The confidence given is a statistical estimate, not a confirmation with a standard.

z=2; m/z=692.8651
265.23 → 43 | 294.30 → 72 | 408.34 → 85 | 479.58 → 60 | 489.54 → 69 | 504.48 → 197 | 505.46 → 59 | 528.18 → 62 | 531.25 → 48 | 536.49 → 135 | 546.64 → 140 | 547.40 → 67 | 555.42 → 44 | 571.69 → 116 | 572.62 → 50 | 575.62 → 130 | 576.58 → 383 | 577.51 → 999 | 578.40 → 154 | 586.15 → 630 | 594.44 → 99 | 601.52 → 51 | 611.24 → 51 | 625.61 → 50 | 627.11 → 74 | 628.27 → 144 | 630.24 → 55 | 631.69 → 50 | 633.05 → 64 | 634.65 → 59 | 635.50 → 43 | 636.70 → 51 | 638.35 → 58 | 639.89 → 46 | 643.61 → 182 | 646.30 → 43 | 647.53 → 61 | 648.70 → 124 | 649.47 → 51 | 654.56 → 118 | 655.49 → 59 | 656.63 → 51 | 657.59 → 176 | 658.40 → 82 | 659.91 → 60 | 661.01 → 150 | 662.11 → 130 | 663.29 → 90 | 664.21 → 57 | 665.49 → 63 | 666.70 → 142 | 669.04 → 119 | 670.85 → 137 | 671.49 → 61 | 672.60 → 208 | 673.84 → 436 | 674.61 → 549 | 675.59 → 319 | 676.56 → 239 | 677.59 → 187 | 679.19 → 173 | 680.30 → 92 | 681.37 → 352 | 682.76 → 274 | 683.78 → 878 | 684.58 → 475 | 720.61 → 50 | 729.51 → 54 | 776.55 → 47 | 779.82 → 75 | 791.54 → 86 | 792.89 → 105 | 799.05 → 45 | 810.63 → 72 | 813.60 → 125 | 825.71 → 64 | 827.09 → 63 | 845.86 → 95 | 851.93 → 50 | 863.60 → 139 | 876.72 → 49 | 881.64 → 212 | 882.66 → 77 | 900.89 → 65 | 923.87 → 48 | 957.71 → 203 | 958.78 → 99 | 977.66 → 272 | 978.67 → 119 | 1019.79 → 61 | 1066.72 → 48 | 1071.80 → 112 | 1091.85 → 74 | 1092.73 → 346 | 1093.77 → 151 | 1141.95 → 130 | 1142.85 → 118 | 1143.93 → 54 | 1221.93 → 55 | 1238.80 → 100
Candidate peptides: {"VDVNGSHTAPLFK": 0.99}
Elemental formula: C62H97N17O19
Mass error: +0.7 ppm
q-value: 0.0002
Taxon: Selaginella moellendorffii
Measured neutral mass: 1383.716 Da
Residues the ladder does not order: G5-S6, H7-T8, P10-L11
Explained peaks: 294.30: y2, 504.48: y4, 505.46: y4 M+1, 536.49: y10 2+, 546.64: b11 2+, 555.42: b6-NH3, 575.62: y5, 586.15: y11 2+, 643.61: y12 2+, 683.78: prec-H2O 2+, 810.63: b8, 813.60: y7, 863.60: b9-H2O, 881.64: b9, 957.71: y9, 958.78: y9 M+1, 1071.80: y10, 1091.85: b11, 1238.80: b12

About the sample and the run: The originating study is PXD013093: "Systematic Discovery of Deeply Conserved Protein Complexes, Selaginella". Source organism: Selaginella moellendorffii. Recorded for this sample: run type: fraction series; material: green tissue; extract: native protein extract, size exclusion chromatography; fraction: SEC fraction 23. Protein cleavage by trypsin. MS instrument: Orbitrap Fusion Lumos. Low-resolution MS/MS; allow 0.5 m/z on fragment masses.